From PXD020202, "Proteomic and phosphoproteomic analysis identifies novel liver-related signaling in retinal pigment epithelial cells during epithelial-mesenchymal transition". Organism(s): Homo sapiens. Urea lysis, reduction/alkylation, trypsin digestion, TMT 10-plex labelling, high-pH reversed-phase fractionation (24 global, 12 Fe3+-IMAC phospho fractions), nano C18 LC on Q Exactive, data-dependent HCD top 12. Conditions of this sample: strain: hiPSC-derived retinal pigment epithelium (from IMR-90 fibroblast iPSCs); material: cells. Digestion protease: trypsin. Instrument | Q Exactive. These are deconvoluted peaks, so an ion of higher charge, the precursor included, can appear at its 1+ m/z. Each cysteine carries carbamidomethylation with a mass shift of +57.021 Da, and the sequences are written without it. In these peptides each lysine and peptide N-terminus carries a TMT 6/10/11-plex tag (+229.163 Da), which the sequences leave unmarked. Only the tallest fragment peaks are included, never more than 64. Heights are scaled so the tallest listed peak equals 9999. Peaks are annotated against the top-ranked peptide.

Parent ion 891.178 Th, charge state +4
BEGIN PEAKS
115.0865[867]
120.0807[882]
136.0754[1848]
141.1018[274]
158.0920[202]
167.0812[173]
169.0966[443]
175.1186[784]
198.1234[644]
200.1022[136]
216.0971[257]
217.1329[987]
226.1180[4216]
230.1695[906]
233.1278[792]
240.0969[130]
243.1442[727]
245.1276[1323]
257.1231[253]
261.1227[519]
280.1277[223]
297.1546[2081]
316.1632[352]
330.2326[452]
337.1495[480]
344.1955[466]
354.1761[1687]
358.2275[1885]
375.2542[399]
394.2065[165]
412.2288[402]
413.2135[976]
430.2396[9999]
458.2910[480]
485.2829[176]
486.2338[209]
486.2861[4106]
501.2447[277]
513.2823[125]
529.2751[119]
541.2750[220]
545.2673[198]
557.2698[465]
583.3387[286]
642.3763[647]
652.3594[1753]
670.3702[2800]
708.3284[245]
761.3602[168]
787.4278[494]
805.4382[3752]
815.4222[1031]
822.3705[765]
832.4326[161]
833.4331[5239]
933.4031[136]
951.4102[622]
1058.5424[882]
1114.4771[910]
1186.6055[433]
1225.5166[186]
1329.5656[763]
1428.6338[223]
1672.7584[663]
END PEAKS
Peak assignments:
175.1186 → y1
430.2396 → y4
545.2673 → y5
708.3284 → y6
822.3705 → y7
951.4102 → y8
1114.4771 → y9
1329.5656 → y11
1428.6338 → y12
1672.7584 → y14
358.2275 → b1
486.2861 → b2
583.3387 → b3
670.3702 → b4
833.4331 → b5
1058.5424 → b7
1186.6055 → b8
158.0920 → y1-NH3
316.1632 → y3-NH3
412.2288 → y4-H2O
413.2135 → y4-NH3
933.4031 → y8-H2O
1225.5166 → y10-NH3
652.3594 → b4-H2O
815.4222 → b5-H2O
330.2326 → a1
458.2910 → a2
642.3763 → a4
805.4382 → a5
141.1018 → internal AP-CO
169.0966 → internal AP
198.1234 → internal QP-CO
200.1022 → internal QA
216.0971 → internal SQ
217.1329 → internal FP-CO
226.1180 → internal QP
233.1278 → internal YP-CO
245.1276 → internal FP
257.1231 → internal QQ
261.1227 → internal YP
297.1546 → internal PQA
344.1955 → internal PFV
354.1761 → internal PQQ
394.2065 → internal PQAP
486.2338 → internal PYPQ
501.2447 → internal PQQF
541.2750 → internal PQAPF
557.2698 → internal PYPQA
761.3602 → internal PQQFPY
120.0807 → Imm-F
136.0754 → Imm-Y
230.1695 → intact tag
Possible peptides:
1. QQPSYPQQFPYPQAPFVSQYENYDPASR (prob. 99%)
Elemental formula: C161[13C]4H230N39[15N]O49
Monoisotopic mass: 3560.6840 Da
Matched intensity: 94%
Bond coverage: 17 of 27
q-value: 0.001
Precursor neutral mass: 3560.683 Da
Order not shown by the fragments: P6-Q7, F9-A14, P15-F16, S18-Q19, P25-S27